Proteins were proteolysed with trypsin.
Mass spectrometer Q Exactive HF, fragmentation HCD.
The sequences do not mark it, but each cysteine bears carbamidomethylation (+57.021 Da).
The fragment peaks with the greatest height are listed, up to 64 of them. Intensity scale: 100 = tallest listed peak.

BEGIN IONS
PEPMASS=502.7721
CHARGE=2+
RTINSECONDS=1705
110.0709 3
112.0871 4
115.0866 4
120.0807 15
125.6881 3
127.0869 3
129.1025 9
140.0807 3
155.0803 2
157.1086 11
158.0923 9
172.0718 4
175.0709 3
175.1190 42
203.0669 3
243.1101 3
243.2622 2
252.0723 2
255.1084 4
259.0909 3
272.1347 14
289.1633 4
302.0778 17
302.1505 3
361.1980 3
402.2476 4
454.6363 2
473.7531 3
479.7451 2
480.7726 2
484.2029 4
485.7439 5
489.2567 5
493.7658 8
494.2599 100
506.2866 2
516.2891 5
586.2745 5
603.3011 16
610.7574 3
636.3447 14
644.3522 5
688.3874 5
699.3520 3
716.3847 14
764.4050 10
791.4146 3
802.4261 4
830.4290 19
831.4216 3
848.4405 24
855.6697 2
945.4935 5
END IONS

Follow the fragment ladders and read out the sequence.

Precursor neutral mass is 1003.530 Da (m/z 502.7721, charge state 2+).

Reading the y ions from the C-terminus, with water plus a proton (19.018) as the start:
y1 175.1190: +156.1012 = R
y2 289.1633: +114.0443 = N
y3 402.2476: +113.0843 = L/I
y4 516.2891: +114.0415 = N
y5 644.3522: +128.0631 = Q
y6 791.4146: +147.0624 = F
y7 848.4405: +57.0259 = G
Gap between the last y ion and the whole peptide (MH+): 156.10 = R

b ladder from the N-terminus, baseline proton = 1.007:
b(n) 361.1980: +360.1907 = an unassigned stretch
b(n) 489.2567: +128.0587 = Q
b(n) 603.3011: +114.0444 = N
b(n) 716.3847: +113.0836 = L/I
b(n) 830.4290: +114.0443 = N
Taking water and the last b ion from MH+ leaves 156.10 = R

With a calculated mass of 1003.531 Da, RGFQNINR is the matched peptide. The masses do not tell L from I, so that choice is not read from the ladders.

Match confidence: 99%
Peak annotations: parent-NH3 2+ 494.2599, y1 175.1190, y7 848.4405, b7 830.4290, b5 603.3011, F immonium 120.0807, b6 716.3847, y2-NH3 272.1347, y1-H2O 157.1086, y1-NH3 158.0923, parent-H2O 2+ 493.7658, a6 688.3874, b4 489.2567, y4 516.2891, y5 644.3522, b5-NH3 586.2745, R-NH3 immonium 112.0871, y2 289.1633, y3 402.2476, y7-NH3 831.4216, b5 2+ 302.1505, y6 791.4146, b6-NH3 699.3520, internal QN 243.1101, b3 361.1980